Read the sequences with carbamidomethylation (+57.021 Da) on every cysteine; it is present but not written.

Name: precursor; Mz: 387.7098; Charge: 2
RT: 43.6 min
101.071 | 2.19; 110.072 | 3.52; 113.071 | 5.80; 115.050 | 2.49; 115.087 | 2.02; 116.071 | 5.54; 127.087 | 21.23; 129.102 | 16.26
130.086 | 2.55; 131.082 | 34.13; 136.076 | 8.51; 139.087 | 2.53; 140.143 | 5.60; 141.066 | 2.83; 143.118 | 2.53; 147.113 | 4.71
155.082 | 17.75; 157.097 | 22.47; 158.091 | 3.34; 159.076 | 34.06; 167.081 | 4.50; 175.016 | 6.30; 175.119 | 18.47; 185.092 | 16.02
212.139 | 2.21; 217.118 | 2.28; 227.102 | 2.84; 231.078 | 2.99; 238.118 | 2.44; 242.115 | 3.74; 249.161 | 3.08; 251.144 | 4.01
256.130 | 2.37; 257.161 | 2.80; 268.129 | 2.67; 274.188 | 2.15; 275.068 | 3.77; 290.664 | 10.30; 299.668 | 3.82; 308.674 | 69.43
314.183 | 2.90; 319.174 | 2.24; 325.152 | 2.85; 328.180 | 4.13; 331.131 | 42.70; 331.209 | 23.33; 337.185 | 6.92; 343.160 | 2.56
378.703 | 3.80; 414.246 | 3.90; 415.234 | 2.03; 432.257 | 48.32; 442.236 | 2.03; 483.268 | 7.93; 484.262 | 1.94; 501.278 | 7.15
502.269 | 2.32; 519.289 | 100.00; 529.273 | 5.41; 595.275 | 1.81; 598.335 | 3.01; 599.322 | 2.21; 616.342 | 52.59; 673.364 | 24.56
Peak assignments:
- 519.289: y_5
- 308.674: y_6 2+
- 616.342: y_6
- 432.257: y_4
- 131.082: a_2
- 159.076: b_2
- 673.364: y_7
- 331.209: y_3
- 157.097: internal-GV
- 127.087: internal-GP-CO
- 175.119: y_1
- 155.082: internal-GP
- 129.102: internal-GV-CO
- 185.092: internal-PS
- 501.278: y_5-H2O
- 337.185: y_7 2+
- 167.081: internal-PS-H2O
- 328.180: y_7-H2O 2+
- 251.144: y_5-H2O 2+
- 414.246: y_4-H2O
- 299.668: y_6-H2O 2+
- 378.703: p-H2O 2+
- 242.115: internal-GPS
- 158.091: y_1-NH3
- 598.335: y_6-H2O
- 314.183: y_3-NH3
- 325.152: b_4-H2O
- 141.066: b_2-H2O
- 257.161: y_2-NH3
- 343.160: b_4
- 238.118: b_3-H2O
- 256.130: b_3
- 274.188: y_2
- 415.234: y_4-NH3
Plausible peptides:
1. TGPSTGVR (0.99)
Mods: none | Molecular formula: C31H55N11O12 | Calculated mass: 773.4032 Da | Error: +2.4 ppm | Backbone bonds with an ion: 7 of 7 | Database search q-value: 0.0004

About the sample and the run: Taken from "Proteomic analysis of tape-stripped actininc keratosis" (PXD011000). The sample was prepared from Homo sapiens. Conditions of this sample: material: skin stratum corneum (tape strip); clinical group: normal skin. Digestion: trypsin. The measurements used Q Exactive as the mass spectrometer and HCD for fragmentation.